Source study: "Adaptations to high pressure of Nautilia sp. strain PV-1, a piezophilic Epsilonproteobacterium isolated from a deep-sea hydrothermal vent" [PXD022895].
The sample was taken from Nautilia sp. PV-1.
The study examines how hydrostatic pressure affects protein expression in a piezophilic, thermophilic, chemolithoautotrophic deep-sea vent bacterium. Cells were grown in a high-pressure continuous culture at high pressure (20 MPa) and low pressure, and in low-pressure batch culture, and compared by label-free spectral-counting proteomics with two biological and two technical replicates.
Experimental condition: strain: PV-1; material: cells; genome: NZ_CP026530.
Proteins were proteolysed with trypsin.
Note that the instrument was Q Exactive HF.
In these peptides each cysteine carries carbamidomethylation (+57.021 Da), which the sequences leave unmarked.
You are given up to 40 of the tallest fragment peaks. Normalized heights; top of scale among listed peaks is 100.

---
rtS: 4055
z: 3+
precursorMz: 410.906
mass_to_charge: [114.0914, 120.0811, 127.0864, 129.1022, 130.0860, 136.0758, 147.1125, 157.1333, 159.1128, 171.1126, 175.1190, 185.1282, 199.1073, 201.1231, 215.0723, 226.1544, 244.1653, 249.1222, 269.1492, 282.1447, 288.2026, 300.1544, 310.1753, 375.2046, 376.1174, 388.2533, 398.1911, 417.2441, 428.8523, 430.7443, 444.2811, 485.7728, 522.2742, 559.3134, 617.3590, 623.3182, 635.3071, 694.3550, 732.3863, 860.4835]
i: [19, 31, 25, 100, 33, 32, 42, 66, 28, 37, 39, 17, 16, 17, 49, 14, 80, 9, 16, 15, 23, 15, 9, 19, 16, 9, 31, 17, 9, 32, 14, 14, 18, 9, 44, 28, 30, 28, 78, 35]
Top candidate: LASVKDSIELR
P(correct): 0.99
Modifications: none
Chemical formula: C53H95N15O18
Bond coverage: 8 of 10
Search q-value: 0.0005
Protein match: ATP synthase gamma chain (atpG, B9L7Y6)
Observed mass: 1229.696 Da
Order taken from the database: S3-V4, S7-I8
Explained peaks: y1 (175.12), y2 (288.20), y3 (417.24), y5 (617.36), y6 (732.39), y7 (860.48), y7²⁺ (430.74), y10²⁺ (559.31), b2 (185.13), a2 (157.13), a3 (244.17)